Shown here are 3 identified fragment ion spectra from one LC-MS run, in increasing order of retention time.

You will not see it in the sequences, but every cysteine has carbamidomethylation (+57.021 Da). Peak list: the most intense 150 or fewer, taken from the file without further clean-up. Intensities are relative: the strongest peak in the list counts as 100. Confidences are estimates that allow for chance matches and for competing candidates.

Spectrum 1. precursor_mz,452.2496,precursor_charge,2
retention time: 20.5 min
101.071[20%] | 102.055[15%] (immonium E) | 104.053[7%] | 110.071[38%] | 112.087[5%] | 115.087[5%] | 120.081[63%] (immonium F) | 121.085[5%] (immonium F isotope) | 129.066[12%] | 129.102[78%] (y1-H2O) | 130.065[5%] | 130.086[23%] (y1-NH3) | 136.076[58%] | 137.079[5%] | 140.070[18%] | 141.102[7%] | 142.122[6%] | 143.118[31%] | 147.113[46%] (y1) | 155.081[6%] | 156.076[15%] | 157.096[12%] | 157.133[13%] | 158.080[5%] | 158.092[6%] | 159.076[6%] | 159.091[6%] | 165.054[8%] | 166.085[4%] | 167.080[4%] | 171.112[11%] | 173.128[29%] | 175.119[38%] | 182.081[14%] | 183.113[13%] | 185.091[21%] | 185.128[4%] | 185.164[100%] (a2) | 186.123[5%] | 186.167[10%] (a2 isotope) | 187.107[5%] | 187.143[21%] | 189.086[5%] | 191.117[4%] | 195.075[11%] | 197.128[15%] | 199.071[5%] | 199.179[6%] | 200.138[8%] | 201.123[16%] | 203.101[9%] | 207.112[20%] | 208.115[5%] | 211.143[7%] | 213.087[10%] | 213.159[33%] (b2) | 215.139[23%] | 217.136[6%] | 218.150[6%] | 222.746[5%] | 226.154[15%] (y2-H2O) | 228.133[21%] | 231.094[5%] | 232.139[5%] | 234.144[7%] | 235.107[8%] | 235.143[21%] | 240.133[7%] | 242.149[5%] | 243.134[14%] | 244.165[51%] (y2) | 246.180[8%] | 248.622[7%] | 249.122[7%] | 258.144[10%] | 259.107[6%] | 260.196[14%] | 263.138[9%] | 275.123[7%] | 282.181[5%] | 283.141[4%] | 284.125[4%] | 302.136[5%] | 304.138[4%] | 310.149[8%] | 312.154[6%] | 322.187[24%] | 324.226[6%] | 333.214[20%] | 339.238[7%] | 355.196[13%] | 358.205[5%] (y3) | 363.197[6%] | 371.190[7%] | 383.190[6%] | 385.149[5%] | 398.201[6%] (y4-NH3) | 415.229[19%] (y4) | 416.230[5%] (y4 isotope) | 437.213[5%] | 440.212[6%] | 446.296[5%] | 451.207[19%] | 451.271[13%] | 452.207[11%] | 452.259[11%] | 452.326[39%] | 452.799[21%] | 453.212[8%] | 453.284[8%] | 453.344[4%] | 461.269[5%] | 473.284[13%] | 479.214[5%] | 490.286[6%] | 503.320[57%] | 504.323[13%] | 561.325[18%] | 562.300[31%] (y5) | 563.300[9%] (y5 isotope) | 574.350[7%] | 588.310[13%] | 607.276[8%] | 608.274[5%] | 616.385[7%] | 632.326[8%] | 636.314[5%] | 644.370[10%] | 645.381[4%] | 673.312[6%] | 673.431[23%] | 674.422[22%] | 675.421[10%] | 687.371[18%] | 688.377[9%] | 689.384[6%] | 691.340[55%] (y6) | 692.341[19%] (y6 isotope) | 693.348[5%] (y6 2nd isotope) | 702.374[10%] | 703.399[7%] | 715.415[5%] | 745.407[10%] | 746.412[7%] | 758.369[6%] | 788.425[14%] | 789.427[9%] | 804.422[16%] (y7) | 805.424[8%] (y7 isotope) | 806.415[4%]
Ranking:
1) VLEFGNPK [99%]
Backbone bonds with an ion: 7 of 7 | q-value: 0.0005

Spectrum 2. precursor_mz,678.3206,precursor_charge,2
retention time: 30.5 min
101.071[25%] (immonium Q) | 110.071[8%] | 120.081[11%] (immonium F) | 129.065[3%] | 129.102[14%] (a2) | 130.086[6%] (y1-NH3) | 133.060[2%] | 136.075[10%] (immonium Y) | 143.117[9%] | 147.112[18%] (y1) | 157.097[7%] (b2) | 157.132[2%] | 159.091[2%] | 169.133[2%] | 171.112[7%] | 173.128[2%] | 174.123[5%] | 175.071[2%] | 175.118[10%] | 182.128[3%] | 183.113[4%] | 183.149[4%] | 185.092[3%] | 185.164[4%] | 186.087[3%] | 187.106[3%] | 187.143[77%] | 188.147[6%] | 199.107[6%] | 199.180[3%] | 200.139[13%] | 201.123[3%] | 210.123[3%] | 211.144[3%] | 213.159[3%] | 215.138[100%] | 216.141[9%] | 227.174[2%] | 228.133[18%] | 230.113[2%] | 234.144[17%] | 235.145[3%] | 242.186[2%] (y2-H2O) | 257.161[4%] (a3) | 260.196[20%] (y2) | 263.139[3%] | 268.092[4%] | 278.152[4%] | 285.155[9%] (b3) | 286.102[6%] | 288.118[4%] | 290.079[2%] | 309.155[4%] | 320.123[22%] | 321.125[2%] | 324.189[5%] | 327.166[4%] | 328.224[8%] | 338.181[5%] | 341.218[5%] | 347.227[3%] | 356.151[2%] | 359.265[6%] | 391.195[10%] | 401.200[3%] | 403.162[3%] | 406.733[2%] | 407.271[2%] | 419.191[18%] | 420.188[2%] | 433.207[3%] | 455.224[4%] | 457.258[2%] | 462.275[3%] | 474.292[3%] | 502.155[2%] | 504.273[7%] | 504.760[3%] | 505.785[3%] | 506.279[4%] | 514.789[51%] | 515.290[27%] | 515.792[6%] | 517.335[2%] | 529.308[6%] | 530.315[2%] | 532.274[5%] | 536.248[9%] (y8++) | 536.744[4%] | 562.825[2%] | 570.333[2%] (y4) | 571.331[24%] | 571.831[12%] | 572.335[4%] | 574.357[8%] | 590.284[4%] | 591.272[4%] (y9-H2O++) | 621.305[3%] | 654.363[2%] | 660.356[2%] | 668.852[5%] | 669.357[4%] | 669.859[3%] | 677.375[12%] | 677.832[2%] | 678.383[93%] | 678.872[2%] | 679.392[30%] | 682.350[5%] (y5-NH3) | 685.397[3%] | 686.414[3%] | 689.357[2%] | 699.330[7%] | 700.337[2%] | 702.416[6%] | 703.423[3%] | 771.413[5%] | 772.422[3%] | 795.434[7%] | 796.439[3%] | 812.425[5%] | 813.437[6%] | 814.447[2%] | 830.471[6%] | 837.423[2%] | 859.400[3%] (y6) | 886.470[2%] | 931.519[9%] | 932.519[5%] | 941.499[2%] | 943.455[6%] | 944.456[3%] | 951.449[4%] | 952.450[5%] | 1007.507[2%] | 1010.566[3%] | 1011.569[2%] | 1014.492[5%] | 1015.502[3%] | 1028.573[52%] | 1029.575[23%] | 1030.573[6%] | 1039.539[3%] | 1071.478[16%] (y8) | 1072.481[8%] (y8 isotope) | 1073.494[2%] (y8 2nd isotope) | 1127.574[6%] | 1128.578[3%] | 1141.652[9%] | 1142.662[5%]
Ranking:
1) VGQPDCEYFLK [99%]
Backbone bonds with an ion: 6 of 10 | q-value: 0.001

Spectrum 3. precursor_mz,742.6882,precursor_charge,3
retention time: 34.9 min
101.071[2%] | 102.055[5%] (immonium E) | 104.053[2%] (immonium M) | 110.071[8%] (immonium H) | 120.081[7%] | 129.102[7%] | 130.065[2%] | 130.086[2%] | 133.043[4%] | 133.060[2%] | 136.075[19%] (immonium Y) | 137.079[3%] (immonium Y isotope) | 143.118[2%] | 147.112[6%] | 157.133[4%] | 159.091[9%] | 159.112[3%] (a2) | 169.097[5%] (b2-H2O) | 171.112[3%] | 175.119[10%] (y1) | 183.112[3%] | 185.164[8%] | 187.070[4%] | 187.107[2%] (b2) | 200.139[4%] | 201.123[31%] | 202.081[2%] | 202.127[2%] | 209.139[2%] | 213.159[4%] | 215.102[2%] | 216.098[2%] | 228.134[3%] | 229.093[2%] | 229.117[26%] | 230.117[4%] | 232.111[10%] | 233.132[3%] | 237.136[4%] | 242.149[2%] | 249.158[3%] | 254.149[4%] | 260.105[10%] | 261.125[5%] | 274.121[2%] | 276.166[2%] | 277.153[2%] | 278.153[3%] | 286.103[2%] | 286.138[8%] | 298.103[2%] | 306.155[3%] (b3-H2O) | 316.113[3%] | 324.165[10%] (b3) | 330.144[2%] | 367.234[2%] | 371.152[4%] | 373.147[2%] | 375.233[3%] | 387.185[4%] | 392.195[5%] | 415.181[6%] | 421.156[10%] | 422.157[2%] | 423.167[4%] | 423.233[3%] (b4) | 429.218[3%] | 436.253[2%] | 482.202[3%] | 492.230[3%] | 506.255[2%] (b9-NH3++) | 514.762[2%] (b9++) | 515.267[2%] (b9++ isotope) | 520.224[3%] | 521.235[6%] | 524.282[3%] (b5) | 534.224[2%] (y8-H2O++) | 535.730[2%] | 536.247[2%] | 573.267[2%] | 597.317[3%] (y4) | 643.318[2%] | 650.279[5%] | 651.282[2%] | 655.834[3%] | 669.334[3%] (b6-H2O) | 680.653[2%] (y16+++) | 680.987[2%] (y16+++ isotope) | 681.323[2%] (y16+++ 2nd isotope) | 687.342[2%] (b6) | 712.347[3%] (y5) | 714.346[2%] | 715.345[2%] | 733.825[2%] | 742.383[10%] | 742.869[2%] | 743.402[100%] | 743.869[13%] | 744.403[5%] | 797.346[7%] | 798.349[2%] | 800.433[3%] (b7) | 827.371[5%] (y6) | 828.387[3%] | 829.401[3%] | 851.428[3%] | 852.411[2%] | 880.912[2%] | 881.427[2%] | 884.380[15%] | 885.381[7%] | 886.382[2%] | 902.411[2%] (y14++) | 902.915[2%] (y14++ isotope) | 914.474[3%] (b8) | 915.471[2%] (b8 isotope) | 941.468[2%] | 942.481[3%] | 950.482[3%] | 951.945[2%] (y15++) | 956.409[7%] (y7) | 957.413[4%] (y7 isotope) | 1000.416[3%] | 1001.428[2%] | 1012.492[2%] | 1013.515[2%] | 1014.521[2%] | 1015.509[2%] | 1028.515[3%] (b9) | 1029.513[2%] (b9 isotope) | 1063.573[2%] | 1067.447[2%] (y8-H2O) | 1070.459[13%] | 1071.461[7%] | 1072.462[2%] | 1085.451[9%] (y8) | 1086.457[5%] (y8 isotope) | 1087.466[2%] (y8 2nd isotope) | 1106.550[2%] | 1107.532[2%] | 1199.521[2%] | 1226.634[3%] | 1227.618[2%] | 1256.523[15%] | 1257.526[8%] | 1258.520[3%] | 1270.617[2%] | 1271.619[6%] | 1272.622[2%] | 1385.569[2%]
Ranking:
1) SVHVTYLNNLEEDDMYKR [99%]
Backbone bonds with an ion: 14 of 17 | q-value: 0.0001
Probable second peptide in the scan: VEGEWSFEENMK (2+, m/z 742.82): y1 147.11, b2 229.12, y2 278.15, b3 286.14, y3 392.20, b4 415.18, y4 521.24, y5 650.28, y6 797.35, y7 884.38, y8 1070.46, y10 1256.52, y11 1385.57

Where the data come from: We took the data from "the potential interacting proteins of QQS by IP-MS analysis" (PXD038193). Sample organism: Arabidopsis thaliana. Proteins were proteolysed with trypsin. Which instrument and fragmentation? LTQ and HCD.